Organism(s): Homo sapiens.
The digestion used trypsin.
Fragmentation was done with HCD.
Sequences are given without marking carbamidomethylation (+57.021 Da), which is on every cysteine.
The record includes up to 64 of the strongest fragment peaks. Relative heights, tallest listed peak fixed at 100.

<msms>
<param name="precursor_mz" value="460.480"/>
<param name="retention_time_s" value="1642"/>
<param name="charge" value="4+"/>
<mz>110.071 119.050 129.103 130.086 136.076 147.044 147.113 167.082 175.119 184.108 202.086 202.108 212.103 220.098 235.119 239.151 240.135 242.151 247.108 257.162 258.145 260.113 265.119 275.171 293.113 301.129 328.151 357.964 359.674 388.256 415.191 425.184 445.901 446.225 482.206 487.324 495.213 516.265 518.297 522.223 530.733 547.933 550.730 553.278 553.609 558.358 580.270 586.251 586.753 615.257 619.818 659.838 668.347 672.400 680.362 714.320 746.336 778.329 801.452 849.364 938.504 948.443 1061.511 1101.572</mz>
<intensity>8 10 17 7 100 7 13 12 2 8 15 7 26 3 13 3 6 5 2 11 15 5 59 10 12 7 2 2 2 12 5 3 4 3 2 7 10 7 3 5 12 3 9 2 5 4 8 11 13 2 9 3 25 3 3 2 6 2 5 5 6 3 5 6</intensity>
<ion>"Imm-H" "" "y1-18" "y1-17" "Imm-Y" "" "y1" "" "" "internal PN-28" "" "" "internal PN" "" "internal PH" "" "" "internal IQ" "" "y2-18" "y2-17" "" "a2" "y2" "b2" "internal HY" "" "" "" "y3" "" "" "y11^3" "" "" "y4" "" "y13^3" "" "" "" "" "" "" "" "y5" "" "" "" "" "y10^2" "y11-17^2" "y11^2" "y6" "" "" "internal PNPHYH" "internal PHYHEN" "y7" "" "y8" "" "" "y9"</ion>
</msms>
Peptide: YEPNPHYHENAVIQK
Probability correct: 0.90
Calculated mass: 1837.8747 Da; Intensity explained: 68%; Species: Homo sapiens; Measured neutral mass: 1837.891 Da; Order not fixed by the main ion series: Y1-E2, P3-N4